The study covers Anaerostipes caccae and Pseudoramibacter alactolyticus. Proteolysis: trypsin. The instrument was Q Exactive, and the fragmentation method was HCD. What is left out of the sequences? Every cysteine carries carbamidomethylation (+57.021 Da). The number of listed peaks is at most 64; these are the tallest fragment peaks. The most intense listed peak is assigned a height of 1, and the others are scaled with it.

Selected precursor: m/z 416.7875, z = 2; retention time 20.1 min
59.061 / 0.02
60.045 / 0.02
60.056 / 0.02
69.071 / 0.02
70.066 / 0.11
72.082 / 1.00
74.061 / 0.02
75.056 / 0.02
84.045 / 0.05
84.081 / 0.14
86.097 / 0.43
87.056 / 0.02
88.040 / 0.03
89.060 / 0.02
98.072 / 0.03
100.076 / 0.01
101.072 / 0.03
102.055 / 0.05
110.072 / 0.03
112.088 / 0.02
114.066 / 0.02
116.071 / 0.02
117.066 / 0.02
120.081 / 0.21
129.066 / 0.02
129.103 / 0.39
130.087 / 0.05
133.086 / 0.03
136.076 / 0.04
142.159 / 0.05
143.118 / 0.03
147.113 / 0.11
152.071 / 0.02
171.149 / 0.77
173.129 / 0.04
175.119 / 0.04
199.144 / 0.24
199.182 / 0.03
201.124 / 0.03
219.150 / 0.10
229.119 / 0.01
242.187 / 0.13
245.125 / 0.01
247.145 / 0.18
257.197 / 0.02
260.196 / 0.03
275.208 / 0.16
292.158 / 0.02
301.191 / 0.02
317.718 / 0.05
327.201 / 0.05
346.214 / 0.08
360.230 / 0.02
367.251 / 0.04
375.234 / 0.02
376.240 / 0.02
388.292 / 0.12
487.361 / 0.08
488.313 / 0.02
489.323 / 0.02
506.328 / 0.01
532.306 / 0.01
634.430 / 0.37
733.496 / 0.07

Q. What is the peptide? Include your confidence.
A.
#1 VVFVIKK (0.99)

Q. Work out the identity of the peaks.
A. Imm-V 72.08, Imm-K-NH3 84.08, Imm-L/I 86.10, Imm-F 120.08, y1-H2O 129.10, y1-NH3 130.09, y1 147.11, a2 171.15, b2 199.14, internal VF-CO 219.15, internal IK 242.19, internal VF 247.15, y2-H2O 257.20, y2 275.21, y5++ 317.72, b3 346.21, internal FVI 360.23, y6++ 367.25, y3 388.29, y4 487.36, y5 634.43, y6 733.50

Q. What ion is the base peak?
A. m/z 72.082: Imm-V, the immonium ion of valine.